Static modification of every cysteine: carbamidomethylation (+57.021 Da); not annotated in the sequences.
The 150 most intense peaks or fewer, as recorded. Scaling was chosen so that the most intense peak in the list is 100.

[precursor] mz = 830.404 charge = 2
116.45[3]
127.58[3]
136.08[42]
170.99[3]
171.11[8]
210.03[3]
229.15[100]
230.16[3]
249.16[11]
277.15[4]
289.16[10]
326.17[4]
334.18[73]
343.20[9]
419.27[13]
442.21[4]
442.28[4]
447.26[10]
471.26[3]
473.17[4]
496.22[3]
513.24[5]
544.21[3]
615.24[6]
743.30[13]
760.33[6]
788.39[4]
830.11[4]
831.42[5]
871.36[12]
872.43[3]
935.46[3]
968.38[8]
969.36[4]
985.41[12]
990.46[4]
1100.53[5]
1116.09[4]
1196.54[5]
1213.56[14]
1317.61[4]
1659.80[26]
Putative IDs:
  VAYIPDEMAAQQNPL, confident
Formula: C73H114N18O24S
Explained intensity: 75%
Cleavages seen: 8 of 14
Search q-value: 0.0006
From protein: Insulin-like growth factor 2 mRNA-binding protein 3 (IGF2BP3, O00425)
Protein positions: 151-165
Species: Homo sapiens
Cleavage: one end was not made by the enzyme
Assigned peaks: y2 229.15; y3 343.20; y4 471.26; y8 872.43; y11 1213.56; b2 171.11; b3 334.18; b4 447.26; b7 788.39; b9 990.46; b12 1317.61; y3-NH3 326.17; y11-NH3 1196.54; a4 419.27; precursor 1659.80; YI-CO internal 249.16; YI internal 277.15; PDEM internal 473.17; PDEMA internal 544.21; PDEMAA internal 615.24; Y immonium 136.08; y2 isotope 230.16

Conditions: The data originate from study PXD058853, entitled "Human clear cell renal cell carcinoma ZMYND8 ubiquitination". The sample is from Homo sapiens. Conditions of this sample: strain: HEK293T; material: cell lysate immunoprecipitate; genotype: overexpression of tagged ZMYND8, ubiquitin and SPOP. Cleaved with trypsin. Run on LTQ Orbitrap Elite. Fragment peaks have been charge-reduced to 1+ wherever their charge could be determined.